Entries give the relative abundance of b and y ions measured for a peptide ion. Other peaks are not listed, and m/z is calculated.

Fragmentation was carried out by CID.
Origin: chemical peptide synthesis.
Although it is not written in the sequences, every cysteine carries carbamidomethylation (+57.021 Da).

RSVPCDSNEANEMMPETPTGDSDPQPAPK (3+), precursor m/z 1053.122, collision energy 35
343.209 : 4 "b3"
412.255 : 6 "y4"
558.741 : 2 "b10^2"
605.291 : 8 "y12^2"
615.762 : 1 "b11^2"
637.367 : 30 "y6"
655.815 : 8 "y13^2"
680.283 : 16 "b12^2"
715.319 : 6 "b6"
745.804 : 22 "b13^2"
752.394 : 4 "y7"
768.862 : 100 "y15^2"
802.351 : 35 "b7"
811.324 : 39 "b14^2"
834.383 : 21 "y16^2"
839.426 : 6 "y8"
859.850 : 2 "b15^2"
899.903 : 3 "y17^2"
916.394 : 3 "b8"
924.371 : 11 "b16^2"
954.453 : 2 "y9"
964.424 : 5 "y18^2"
974.895 : 48 "b17^2"
1011.474 : 9 "y10"
1021.446 : 11 "y19^2"
1023.422 : 3 "b18^2"
1045.437 : 3 "b9"
1073.946 : 2 "b19^2"
1102.456 : 3 "b20^2"
1112.522 : 5 "y11"
1116.474 : 5 "b10"
1159.970 : 3 "b21^2"
1203.486 : 3 "b22^2"
1209.575 : 55 "y12"
1222.023 : 5 "y23^2"
1230.517 : 5 "b11"
1260.999 : 26 "b23^2"
1279.536 : 3 "y24^2"
1310.622 : 11 "y13"
1359.559 : 7 "b12"
1373.555 : 14 "b25^2"
1408.078 : 14 "y26^2"
1439.665 : 3 "y14"
1457.600 : 15 "b27^2"
1490.600 : 12 "b13"
1536.718 : 66 "y15"
1621.640 : 51 "b14"
1667.758 : 5 "y16"
1847.736 : 2 "b16"
1948.783 : 2 "b17"

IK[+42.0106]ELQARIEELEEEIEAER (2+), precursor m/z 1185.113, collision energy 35
375.199 : 18 "y3"
413.239 : 11 "b3"
504.241 : 7 "y4"
526.324 : 4 "b4"
562.327 : 1 "b9^2"
617.325 : 37 "y5"
623.794 : 2 "y10^2"
626.848 : 3 "b10^2"
654.382 : 2 "b5"
683.390 : 1 "b11^2"
725.419 : 4 "b6"
746.368 : 33 "y6"
747.912 : 4 "b12^2"
812.433 : 5 "b13^2"
822.907 : 3 "y13^2"
858.426 : 11 "y14^2"
875.411 : 48 "y7"
876.954 : 3 "b14^2"
881.520 : 22 "b7"
922.455 : 7 "y15^2"
978.997 : 100 "y16^2"
994.604 : 11 "b8"
998.018 : 3 "b16^2"
1004.453 : 20 "y8"
1033.536 : 1 "b17^2"
1043.519 : 11 "y17^2"
1098.057 : 3 "b18^2"
1117.537 : 72 "y9"
1123.647 : 71 "b9"
1128.571 : 5 "y18^2"
1246.580 : 57 "y10"
1252.690 : 68 "b10"
1365.774 : 28 "b11"
1375.622 : 36 "y11"
1488.706 : 45 "y12"
1494.816 : 68 "b12"
1623.859 : 52 "b13"
1644.807 : 1 "y13"
1715.845 : 2 "y14"
1752.901 : 52 "b14"
1865.985 : 14 "b15"
1995.028 : 47 "b16"

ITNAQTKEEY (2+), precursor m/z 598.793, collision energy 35
182.081 : 18 "y1"
215.139 : 11 "b2"
311.124 : 10 "y2"
329.182 : 5 "b3"
399.187 : 1 "y6^2"
400.219 : 18 "b4"
434.706 : 2 "y7^2"
440.166 : 4 "y3"
443.735 : 7 "b8^2"
491.727 : 10 "y8^2"
508.256 : 100 "b9^2"
528.278 : 14 "b5"
542.251 : 9 "y9^2"
568.261 : 18 "y4"
629.325 : 7 "b6"
669.309 : 36 "y5"
757.420 : 11 "b7"
797.368 : 30 "y6"
868.405 : 22 "y7"
886.463 : 34 "b8"
982.448 : 48 "y8"
1015.505 : 78 "b9"
1083.495 : 7 "y9"

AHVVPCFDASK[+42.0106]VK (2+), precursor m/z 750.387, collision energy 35
308.172 : 28 "b3"
345.195 : 1 "y6^2"
407.240 : 22 "b4"
547.271 : 2 "y9^2"
574.356 : 3 "y5"
677.335 : 1 "b12^2"
714.869 : 2 "y12^2"
926.419 : 3 "b8"
996.482 : 1 "y8"
1093.535 : 100 "y9"
1192.603 : 22 "y10"
1291.672 : 15 "y11"
1353.662 : 2 "b12"